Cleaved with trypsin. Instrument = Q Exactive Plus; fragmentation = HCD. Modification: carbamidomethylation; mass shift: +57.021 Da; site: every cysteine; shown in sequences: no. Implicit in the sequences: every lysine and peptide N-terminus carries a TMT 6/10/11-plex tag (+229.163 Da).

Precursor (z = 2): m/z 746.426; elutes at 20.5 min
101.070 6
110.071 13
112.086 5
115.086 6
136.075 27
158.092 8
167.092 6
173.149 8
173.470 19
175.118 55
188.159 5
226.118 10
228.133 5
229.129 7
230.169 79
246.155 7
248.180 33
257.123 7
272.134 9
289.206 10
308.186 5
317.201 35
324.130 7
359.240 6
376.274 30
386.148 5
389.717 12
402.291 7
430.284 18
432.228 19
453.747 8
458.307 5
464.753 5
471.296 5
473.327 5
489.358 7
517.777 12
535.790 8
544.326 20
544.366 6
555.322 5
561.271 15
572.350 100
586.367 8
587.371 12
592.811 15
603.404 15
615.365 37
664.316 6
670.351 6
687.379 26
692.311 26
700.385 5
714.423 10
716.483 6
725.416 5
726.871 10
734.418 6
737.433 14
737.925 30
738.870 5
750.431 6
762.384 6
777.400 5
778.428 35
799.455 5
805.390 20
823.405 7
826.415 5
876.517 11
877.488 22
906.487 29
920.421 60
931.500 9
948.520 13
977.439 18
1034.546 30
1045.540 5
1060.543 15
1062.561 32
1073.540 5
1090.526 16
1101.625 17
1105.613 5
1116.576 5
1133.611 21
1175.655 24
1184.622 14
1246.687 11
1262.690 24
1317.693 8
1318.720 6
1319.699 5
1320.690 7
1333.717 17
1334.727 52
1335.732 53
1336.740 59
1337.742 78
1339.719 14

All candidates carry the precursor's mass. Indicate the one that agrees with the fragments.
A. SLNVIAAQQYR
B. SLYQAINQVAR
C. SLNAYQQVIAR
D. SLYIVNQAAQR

It's C: SLNAYQQVIAR.

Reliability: near certain
What each peak is: {"y1": 175.118, "y2": 246.155, "y3": 359.240, "y4": 458.307, "y5": 586.367, "y6": 714.423, "y7": 877.488, "y8": 948.520, "y9": 1062.561, "y10": 1175.655, "b1": 317.201, "b2": 430.284, "b3": 544.326, "b4": 615.365, "b5": 778.428, "b6": 906.487, "b7": 1034.546, "b8": 1133.611, "b9": 1246.687, "y1-NH3": 158.092, "y2-NH3": 229.129, "y8-NH3": 931.500, "y9-NH3": 1045.540, "b8-NH3": 1116.576, "a1": 289.206, "a2": 402.291, "a4": 587.371, "a5": 750.431, "a8": 1105.613, "imm(Q)": 101.070, "imm(R-NH3)": 112.086, "imm(Y)": 136.075, "cleaved tag": 230.169}